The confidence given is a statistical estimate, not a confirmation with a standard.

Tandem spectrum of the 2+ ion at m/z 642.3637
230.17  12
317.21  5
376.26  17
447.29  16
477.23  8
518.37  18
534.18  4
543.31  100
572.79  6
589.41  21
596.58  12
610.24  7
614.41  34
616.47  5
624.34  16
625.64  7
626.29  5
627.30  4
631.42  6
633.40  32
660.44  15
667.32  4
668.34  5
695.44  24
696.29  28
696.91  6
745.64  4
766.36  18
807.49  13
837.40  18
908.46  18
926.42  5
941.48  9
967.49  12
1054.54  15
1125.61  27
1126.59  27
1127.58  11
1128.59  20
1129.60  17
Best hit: [+229.1629]-SC[+57.0215]FAAAAK[+229.1629] (very high)
Elemental formula: C51[13C]8H96N12[15N]2O15S
Calculated mass: 1282.7109 Da
Error: +1.5 ppm
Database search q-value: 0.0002
Annotated peaks: 633.40 precursor-H2O²⁺ | 695.44 b4 | 589.41 y4 | 908.46 b7 | 766.36 b5 | 837.40 b6 | 518.37 y3 | 376.26 y1 | 447.29 y2 | 624.34 b3 | 660.44 y5 | 807.49 y6 | 967.49 y7 | 477.23 b2 | 317.21 b1 | 667.32 a4

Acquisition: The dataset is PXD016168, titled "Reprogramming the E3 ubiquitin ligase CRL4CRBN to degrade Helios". The sample analysed here came from Homo sapiens. enzyme=trypsin. Mass spectrometer: Orbitrap Fusion Lumos. Fragmentation method: CID. Expect fragment mass errors of up to 0.5 m/z.